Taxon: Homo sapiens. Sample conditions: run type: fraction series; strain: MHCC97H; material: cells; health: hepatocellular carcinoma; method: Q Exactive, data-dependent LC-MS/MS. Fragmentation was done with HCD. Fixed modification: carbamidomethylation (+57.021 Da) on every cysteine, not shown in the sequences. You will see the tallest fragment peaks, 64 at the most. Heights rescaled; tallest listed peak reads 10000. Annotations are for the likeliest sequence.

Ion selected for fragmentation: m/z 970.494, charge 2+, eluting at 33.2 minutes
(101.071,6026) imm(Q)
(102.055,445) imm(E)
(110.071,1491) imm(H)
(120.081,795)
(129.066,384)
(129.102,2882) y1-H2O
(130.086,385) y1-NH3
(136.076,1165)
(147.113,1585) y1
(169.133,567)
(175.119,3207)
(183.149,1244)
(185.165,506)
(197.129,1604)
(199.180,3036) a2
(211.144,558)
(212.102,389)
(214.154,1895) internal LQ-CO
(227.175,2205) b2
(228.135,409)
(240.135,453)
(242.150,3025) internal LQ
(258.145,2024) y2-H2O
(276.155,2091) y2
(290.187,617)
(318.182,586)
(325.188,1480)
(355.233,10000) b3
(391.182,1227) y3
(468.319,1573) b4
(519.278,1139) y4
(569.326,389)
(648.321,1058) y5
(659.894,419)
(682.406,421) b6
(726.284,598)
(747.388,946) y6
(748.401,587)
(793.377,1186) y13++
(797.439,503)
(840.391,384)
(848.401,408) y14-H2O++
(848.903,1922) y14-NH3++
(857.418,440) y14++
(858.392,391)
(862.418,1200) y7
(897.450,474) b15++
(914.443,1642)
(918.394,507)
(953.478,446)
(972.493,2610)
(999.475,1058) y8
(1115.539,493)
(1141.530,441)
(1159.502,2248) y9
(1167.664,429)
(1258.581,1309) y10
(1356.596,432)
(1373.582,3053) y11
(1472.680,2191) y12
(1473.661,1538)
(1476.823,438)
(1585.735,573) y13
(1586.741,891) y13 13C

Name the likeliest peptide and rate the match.
ILQIVDVCHDVEKDEK
ID confidence: confident, 99%

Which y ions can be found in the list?
y1, y2, y3, y4, y5, y6, y7, y8, y9, y10, y11, y12, y13 and y14.

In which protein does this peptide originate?
Probable ATP-dependent RNA helicase DDX5 (DDX5, P17844), residues 313 to 328.

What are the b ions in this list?
b2, b3, b4, b6 and b15.